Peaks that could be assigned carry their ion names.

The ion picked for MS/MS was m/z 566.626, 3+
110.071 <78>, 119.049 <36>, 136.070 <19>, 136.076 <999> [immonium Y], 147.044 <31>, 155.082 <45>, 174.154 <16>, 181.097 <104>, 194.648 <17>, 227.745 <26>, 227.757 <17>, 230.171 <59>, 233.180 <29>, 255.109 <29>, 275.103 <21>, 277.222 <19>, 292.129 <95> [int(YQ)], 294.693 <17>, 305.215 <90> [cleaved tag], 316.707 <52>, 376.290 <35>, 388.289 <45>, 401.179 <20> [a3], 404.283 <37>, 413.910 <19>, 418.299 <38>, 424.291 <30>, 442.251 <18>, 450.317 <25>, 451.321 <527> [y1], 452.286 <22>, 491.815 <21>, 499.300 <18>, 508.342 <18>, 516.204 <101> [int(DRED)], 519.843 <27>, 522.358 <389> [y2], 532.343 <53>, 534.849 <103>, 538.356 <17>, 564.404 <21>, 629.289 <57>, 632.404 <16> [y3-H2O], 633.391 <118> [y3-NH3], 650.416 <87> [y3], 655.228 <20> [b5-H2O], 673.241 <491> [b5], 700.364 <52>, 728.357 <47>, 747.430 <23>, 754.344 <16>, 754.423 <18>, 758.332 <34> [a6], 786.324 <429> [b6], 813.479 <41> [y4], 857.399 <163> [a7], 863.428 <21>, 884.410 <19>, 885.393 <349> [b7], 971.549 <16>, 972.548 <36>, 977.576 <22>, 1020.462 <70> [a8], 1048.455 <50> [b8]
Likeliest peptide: [Acetyl]-DDREDLVYQAK[TMTpro] (0.99)
Modifications: acetylation on the N-terminus and a TMTpro tag on K11 | Formula: C67[13C]7H117N17[15N]2O26 | Intensity explained: 73% | Bonds covered: 6 of 10 | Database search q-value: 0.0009 | Protein: 14-3-3 protein epsilon (YWHAE, P62258) | Position in protein: 2-12 | Species: Homo sapiens | Neutral mass: 1696.856 Da | Residues whose order the peaks leave open: D1-D5

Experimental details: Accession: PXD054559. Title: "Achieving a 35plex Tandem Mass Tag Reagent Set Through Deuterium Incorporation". This sample is of Homo sapiens origin. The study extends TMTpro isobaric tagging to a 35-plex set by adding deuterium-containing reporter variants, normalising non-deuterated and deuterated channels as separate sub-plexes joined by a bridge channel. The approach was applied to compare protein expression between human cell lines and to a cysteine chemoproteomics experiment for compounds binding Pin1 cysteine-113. Recorded for this sample: material: cells. Digestion enzyme: trypsin. Fragmented using HCD.